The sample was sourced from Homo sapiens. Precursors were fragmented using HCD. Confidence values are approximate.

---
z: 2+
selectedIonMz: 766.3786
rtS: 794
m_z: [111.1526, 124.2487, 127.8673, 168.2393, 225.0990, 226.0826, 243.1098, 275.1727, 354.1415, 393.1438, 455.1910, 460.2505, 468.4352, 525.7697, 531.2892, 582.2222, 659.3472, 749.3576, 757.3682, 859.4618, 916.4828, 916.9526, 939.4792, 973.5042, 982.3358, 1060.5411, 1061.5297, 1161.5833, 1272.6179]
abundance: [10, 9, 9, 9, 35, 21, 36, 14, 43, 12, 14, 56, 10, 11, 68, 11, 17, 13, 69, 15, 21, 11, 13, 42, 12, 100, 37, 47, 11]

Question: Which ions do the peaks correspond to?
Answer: y2 +QK (275.1727); y4 +GQ (460.2505); y5 +A (531.2892); y6 +Q (659.3472); y8 +SL (859.4618); y9 +G (916.4828); y10 +G (973.5042); y11 +S (1060.5411); y12 +T (1161.5833); b2 +QN (243.1098); y13-NH3 (1272.6179); b2-H2O (225.0990); b2-NH3 (226.0826); b3-NH3 (354.1415); b4-NH3 (455.1910); precursor-H2O²⁺ (757.3682)

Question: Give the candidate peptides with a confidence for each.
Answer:
- QNQTSGGSLQAGQQK - high

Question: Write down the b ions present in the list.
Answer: b2.